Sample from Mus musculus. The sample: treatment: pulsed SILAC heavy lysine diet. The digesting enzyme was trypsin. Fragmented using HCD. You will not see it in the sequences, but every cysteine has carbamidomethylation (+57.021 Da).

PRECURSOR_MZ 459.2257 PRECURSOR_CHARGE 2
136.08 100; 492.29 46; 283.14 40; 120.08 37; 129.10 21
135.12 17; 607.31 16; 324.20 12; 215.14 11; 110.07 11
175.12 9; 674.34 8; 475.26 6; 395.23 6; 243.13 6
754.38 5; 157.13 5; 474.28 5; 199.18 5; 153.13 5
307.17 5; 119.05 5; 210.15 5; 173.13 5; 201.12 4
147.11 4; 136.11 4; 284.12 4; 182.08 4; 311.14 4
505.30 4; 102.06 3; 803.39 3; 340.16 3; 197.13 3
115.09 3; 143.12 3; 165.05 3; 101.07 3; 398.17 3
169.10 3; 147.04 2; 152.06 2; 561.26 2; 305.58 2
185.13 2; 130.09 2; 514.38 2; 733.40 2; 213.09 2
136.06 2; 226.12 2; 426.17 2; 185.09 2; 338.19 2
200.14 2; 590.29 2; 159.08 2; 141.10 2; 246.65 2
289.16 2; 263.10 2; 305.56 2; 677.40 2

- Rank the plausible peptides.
  YFDPANGK(+6)
Match probability: 99%

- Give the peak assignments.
  120.08 → immonium F
135.12 → y1-H2O
136.08 → immonium Y
136.11 → y1-NH3
141.10 → PA-CO internal
153.13 → y1
169.10 → PA internal
185.09 → DP-CO internal
210.15 → y2
213.09 → DP internal
246.65 → y5^2
263.10 → FD internal
283.14 → a2
284.12 → DPA internal
307.17 → y3-NH3
311.14 → b2
324.20 → y3
340.16 → PANG internal
395.23 → y4
398.17 → a3
426.17 → b3
475.26 → y5-NH3
492.29 → y5
590.29 → y6-NH3
607.31 → y6
754.38 → y7

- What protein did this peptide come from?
  Elongation factor 2 (Eef2, P58252), residues 265 to 272.

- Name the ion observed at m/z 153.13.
  You are looking at y1 at m/z 153.13, which corresponds to the last residue (K), charge 1+.

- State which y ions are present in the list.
  y1, y2, y3, y4, y5, y6 and y7.

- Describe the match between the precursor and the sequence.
  Using the theoretical m/z of 459.2266, one obtains an error of -1.9 ppm.